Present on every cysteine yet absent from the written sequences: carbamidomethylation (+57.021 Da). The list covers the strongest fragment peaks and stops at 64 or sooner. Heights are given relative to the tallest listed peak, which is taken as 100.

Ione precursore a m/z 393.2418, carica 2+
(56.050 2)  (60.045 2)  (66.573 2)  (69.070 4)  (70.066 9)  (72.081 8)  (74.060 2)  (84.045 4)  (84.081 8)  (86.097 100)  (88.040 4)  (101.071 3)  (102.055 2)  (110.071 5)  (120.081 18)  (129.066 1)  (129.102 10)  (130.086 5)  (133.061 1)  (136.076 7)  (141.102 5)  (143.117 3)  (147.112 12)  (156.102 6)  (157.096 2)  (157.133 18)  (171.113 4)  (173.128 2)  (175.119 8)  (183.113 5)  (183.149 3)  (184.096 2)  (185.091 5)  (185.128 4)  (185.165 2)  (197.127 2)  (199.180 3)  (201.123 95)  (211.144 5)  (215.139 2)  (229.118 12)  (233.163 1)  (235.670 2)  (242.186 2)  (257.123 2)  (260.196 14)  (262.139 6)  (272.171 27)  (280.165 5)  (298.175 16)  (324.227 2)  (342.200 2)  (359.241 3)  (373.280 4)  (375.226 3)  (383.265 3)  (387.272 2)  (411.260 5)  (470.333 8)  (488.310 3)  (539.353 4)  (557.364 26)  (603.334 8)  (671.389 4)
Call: DISPLLK
Conf.: 0.85
Runners-up: n/a
Calculated mass: 784.4695 Da; Error: -0.5 ppm; Intensity explained: 66%; Cleavages seen: 5 of 6; Measured neutral mass: 784.469 Da; Residues whose order the peaks leave open: D1-I2
Ions assigned: {"imm. S": 60.045, "imm. P": 70.066, "imm. K-NH3": 84.081, "imm. L/I": 86.097, "a1": 88.040, "y1-H2O": 129.102, "y1-NH3": 130.086, "y1": 147.112, "SP-CO internal": 157.096, "PL-CO internal": 183.149, "SP internal": 185.091, "a2": 201.123, "PL internal": 211.144, "b2": 229.118, "y4²⁺": 235.670, "y2-H2O": 242.186, "y2": 260.196, "ISP-H2O internal": 280.165, "ISP internal": 298.175, "PLL internal": 324.227, "y3": 373.280, "ISPL internal": 411.260, "y4": 470.333, "y5-H2O": 539.353, "y5": 557.364}

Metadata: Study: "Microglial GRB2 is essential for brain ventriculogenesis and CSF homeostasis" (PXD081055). Sampled organism(s): Mus musculus. The sample: material: whole brain; genotype: microglia-specific Grb2 knockout (Cx3cr1-Cre Grb2 fl/fl); health: hydrocephalus. Protease for the digest: trypsin. Which instrument and fragmentation? Q Exactive Plus and HCD.